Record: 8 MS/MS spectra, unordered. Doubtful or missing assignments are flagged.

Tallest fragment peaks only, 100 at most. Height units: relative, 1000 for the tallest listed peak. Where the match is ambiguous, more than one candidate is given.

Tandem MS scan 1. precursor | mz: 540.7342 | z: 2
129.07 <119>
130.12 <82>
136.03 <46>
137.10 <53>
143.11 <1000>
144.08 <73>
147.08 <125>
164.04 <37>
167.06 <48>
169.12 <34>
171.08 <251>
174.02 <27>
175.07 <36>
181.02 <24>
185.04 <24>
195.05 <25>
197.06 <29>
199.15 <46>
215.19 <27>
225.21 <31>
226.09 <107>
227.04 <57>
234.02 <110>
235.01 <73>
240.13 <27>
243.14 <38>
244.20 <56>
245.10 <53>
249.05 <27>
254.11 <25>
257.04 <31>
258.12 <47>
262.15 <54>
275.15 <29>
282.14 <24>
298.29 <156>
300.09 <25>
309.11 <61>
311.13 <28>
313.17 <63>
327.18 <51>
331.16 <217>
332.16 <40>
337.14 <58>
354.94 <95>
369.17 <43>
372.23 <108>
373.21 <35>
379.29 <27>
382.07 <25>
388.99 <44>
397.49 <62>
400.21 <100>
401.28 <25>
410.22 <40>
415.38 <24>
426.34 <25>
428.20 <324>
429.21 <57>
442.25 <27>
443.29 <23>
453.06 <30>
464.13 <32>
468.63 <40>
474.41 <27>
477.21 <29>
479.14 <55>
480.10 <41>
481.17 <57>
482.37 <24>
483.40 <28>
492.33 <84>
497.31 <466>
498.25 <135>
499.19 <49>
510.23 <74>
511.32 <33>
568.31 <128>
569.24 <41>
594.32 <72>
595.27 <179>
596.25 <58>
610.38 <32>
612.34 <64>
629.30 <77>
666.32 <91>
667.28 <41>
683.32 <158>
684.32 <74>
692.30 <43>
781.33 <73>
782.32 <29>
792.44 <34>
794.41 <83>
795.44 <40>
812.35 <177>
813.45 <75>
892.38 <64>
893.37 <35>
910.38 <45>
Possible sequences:
1) GLEDAPS[+79.9663]PSK | 99%
Taxon: Mus musculus
Ion assignments:
143.11 → a2
497.31 → y5-H3PO4
171.08 → b2
331.16 → y3
595.27 → y5
812.35 → y8-H3PO4
683.32 → y7-H3PO4
298.29 → y5++
568.31 → y6-H3PO4
147.08 → y1
129.07 → y1-H2O
234.02 → y2
400.21 → y4-H3PO4
666.32 → y6
813.45 → y8-H3PO4 iso1
684.32 → y7-H3PO4 iso1
781.33 → y7
313.17 → y3-H2O
596.25 → y5 iso1
481.17 → y4-NH3
910.38 → y8
569.24 → y6-H3PO4 iso1
667.28 → y6 iso1
782.32 → y7 iso1
300.09 → b3
401.28 → y4-H3PO4 iso1
282.14 → b3-H2O

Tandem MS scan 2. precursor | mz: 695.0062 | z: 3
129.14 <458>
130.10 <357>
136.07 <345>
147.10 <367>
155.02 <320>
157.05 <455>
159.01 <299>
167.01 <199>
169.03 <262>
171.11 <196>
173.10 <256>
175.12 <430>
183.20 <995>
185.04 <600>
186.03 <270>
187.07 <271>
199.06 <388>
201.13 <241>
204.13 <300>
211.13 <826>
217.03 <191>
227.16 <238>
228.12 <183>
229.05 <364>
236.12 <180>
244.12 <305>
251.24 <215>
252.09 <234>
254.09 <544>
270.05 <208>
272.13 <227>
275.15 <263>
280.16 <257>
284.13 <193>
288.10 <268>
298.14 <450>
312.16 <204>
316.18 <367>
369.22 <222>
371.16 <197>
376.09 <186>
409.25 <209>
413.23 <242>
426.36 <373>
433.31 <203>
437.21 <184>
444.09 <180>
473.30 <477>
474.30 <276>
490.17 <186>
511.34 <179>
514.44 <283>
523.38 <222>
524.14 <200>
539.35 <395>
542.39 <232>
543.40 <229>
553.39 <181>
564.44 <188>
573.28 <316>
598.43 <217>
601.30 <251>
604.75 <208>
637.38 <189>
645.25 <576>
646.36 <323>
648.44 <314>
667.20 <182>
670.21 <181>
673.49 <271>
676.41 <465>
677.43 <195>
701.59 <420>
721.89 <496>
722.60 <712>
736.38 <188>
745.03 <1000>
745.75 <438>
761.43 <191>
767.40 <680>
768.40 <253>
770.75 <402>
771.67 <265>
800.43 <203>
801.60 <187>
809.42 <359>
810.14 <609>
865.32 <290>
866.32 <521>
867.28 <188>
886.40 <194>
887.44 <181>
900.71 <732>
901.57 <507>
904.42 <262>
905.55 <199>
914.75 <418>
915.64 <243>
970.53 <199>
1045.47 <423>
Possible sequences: no confident match

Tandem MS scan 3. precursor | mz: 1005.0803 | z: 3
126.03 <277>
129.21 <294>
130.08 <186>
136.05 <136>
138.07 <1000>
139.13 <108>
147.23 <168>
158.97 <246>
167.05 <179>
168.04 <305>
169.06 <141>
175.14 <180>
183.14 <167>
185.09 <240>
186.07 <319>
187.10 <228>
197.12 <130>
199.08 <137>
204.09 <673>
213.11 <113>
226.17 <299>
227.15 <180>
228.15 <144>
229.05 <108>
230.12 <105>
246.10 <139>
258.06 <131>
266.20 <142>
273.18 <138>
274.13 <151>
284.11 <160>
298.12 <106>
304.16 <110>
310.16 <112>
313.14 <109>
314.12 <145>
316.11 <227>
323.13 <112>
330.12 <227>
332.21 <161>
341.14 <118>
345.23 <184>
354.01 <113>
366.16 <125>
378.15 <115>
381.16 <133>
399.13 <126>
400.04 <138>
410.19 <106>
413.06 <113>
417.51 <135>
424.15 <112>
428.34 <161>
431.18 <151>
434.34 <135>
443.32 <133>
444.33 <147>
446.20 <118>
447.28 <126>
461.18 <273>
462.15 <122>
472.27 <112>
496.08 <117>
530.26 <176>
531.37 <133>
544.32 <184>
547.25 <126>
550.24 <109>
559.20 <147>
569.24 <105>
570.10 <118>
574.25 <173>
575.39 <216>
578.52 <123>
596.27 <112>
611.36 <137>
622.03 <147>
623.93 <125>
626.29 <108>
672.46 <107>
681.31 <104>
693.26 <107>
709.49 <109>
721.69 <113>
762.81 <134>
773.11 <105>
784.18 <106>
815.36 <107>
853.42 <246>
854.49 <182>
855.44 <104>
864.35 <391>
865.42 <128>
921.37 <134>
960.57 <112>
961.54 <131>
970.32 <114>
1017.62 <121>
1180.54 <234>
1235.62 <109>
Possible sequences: no confident match

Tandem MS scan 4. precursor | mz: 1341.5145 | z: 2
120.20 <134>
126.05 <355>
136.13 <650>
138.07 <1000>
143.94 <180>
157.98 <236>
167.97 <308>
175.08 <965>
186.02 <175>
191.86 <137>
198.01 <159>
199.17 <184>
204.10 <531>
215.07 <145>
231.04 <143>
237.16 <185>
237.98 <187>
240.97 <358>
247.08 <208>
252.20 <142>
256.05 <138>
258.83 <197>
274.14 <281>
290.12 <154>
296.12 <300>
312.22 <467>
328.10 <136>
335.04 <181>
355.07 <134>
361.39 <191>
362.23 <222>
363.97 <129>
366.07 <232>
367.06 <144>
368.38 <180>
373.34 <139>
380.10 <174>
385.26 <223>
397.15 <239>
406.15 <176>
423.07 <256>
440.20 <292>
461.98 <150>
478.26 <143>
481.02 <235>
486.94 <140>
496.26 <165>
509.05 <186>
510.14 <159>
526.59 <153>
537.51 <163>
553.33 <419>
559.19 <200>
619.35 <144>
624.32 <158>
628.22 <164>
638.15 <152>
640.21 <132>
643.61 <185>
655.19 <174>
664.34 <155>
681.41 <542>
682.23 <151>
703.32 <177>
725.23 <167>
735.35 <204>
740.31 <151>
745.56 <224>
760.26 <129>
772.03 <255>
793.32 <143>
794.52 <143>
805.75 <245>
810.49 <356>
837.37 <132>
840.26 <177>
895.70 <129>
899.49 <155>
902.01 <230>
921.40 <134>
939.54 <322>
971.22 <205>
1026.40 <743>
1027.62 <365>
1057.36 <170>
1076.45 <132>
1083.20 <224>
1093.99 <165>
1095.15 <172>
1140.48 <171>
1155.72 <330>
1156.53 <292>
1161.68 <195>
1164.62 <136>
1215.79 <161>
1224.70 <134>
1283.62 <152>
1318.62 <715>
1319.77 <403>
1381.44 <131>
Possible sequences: unassigned

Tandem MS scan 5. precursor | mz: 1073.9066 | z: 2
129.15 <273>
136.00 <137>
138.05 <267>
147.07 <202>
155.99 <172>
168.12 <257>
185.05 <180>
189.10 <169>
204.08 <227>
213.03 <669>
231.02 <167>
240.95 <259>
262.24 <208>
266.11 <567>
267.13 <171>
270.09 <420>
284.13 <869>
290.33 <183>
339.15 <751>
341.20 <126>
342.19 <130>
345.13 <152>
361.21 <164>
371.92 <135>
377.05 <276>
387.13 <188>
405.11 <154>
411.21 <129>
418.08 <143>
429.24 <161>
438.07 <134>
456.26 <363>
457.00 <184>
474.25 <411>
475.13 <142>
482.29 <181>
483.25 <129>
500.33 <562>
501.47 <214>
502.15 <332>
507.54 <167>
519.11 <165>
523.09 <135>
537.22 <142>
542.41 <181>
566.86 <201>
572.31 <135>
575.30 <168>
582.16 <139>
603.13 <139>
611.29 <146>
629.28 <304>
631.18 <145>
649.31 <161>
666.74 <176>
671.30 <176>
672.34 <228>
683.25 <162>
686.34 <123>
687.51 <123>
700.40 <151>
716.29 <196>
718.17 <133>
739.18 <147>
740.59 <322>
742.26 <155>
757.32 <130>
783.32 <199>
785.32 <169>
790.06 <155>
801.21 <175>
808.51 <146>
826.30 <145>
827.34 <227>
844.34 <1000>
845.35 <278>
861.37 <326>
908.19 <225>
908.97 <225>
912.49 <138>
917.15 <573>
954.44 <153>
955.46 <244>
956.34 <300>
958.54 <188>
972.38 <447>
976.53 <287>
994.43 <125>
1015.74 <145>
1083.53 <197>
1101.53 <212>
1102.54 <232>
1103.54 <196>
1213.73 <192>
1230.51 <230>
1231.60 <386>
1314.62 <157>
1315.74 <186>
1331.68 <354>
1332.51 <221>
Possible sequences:
1) ES[+79.9663]PDGSYTEEQSQESEHK | 75%
2) ESPDGS[+79.9663]YTEEQSQESEHK | 20%
Taxon: Mus musculus
Ion assignments, taking the likeliest candidate:
844.34 → y7
284.13 → y2
917.15 → b8
266.11 → y2-H2O
500.33 → y4
972.38 → y8
1331.68 → y11
629.28 → y5
845.35 → y7 iso1
1230.51 → y10
827.34 → y7-NH3
1332.51 → y11 iso1
501.47 → y4 iso1
1101.53 → y9
147.07 → y1
954.44 → y8-H2O
611.29 → y5-H2O
826.30 → y7-H2O
136.00 → imm(Y)
718.17 → b7-H3PO4
757.32 → y6
411.21 → b4-H3PO4

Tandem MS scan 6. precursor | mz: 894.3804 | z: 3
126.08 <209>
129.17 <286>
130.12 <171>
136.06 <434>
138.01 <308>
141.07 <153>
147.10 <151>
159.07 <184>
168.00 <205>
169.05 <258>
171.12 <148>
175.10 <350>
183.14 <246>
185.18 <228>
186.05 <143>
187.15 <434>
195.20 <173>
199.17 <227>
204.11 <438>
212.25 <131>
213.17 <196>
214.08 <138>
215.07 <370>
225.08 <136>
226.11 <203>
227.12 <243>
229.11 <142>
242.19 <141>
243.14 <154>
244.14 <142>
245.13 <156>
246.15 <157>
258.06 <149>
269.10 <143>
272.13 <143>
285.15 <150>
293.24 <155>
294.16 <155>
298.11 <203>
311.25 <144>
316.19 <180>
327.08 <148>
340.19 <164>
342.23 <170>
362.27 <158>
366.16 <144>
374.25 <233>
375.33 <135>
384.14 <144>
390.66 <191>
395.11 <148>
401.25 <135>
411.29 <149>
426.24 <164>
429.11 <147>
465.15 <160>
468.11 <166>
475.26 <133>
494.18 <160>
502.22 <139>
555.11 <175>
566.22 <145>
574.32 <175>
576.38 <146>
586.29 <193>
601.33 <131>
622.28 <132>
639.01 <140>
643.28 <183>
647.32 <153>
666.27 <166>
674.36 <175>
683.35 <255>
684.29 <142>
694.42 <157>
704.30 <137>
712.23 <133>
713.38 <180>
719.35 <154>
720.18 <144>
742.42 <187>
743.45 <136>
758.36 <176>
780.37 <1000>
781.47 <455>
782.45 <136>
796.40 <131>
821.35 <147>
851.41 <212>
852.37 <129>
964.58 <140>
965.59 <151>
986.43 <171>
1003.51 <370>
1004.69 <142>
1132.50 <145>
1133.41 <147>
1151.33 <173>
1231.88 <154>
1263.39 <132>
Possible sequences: unknown

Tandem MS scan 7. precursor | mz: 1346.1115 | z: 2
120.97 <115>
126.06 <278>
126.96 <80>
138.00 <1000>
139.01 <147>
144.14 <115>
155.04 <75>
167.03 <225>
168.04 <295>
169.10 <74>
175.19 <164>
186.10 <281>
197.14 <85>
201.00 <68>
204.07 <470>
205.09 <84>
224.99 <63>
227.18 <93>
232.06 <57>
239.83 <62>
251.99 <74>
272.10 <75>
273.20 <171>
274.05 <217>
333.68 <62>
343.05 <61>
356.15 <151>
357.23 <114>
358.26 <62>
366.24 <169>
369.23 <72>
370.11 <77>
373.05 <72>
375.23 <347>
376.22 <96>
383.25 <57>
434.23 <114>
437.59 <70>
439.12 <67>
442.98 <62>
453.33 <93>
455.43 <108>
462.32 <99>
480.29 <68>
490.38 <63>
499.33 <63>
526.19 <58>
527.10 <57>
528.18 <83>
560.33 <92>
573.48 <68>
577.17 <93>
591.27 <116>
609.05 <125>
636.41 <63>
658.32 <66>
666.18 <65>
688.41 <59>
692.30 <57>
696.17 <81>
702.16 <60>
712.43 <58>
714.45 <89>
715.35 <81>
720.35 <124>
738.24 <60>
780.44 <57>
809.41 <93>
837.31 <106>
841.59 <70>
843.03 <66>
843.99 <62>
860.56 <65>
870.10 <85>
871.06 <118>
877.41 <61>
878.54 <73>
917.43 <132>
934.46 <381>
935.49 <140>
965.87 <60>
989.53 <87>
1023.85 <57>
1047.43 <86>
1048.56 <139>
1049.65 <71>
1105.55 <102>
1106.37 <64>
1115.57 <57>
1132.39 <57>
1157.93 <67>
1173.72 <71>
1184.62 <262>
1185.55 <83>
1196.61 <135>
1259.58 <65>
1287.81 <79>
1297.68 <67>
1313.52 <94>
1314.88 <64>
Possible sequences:
1) EALS[+79.9663]PEEVQSVQEHLGYHSDSLR as its M+1 isotope | 95%
Taxon: Mus musculus
Ion assignments:
934.46 → y8
375.23 → y3
1184.62 → y10
175.19 → y1
1196.61 → y21-H3PO4++
917.43 → b8-H2O or y8-NH3
837.31 → b8-H3PO4
1105.55 → y19++
376.22 → y3 iso1
1313.52 → y11
560.33 → y5-NH3 or b5-H2O
714.45 → y6
1047.43 → y9
1185.55 → y10 iso1
878.54 → y15++
201.00 → b2
480.29 → b5-H3PO4
490.38 → y4
877.41 → y7
738.24 → b7-H3PO4
383.25 → b4-H3PO4
1132.39 → b10-H2O

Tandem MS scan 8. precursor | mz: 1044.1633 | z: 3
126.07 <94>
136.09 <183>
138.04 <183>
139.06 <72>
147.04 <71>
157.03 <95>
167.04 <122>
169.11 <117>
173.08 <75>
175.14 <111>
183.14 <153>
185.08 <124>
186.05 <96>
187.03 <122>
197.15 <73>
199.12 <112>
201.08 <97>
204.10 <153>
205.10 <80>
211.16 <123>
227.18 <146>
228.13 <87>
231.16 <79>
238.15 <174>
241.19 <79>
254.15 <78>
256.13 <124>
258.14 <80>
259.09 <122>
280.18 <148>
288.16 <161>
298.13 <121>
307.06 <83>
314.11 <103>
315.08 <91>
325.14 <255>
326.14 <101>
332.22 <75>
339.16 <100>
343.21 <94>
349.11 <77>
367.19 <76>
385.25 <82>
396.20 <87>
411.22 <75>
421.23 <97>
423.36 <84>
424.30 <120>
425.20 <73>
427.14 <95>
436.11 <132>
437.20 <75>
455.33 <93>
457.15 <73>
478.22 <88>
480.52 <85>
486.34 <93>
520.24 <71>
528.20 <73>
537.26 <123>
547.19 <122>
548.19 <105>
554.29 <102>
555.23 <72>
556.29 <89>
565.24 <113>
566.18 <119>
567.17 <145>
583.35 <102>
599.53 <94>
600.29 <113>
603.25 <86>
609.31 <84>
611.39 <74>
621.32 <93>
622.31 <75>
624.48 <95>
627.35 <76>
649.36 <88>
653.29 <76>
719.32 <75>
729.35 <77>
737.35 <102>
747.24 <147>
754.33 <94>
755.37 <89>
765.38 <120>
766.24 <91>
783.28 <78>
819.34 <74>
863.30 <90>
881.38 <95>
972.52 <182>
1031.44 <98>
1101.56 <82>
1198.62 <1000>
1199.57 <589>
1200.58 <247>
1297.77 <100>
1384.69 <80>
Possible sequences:
1) EASS[+79.9663]PGQGSPLSSLLPSASVPESMTVHELR | 70%
2) EAS[+79.9663]SPGQGSPLSSLLPSASVPESMTVHELR | 15%
3) EASSPGQGS[+79.9663]PLSSLLPSASVPESMTVHELR | 5%
Taxon: Mus musculus
Ion assignments, taking the likeliest candidate:
1198.62 → y10
1199.57 → y10 iso1
972.52 → y8
288.16 → y2 or b3
183.14 → b2-H2O
175.14 → y1
554.29 → y4
1297.77 → y11
201.08 → b2
881.38 → b9
754.33 → y6
455.33 → b4
863.30 → b9-H2O
649.36 → y11++
609.31 → b6
1101.56 → y9
1384.69 → y12
783.28 → b9-H3PO4
653.29 → y5
173.08 → a2
719.32 → b7-H2O

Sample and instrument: Sampled organism(s): Mus musculus. Recorded on Orbitrap Fusion Lumos. The fragment scans are low resolution (about ±0.5 m/z).